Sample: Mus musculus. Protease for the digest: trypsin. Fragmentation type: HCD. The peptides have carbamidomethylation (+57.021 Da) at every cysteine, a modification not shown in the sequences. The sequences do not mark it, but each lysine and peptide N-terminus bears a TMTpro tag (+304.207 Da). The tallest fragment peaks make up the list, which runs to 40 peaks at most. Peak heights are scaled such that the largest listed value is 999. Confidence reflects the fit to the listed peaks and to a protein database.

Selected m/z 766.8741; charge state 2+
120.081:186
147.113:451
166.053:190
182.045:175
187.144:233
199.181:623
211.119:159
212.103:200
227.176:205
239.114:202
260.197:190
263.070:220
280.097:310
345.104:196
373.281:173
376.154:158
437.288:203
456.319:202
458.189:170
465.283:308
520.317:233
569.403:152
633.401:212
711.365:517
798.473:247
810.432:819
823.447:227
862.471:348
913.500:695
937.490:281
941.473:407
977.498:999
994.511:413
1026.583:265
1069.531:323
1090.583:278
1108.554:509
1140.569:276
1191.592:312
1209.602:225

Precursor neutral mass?
1531.734 Da = 2 × (m/z − 1.00728).

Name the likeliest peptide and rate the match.
YNEVMQALNM[+15.9949]
Probability: 0.99

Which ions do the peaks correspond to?
y1	166.05
y2-NH3	263.07
y2	280.10
y3-NH3	376.15
b3	711.37
b4	810.43
b5	941.47
b6	1069.53
b7	1140.57

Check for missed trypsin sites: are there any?
No site was missed.

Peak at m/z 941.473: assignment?
mz=941.473; ion=b5; description=the first 5 residues (YNEVM), charge 1+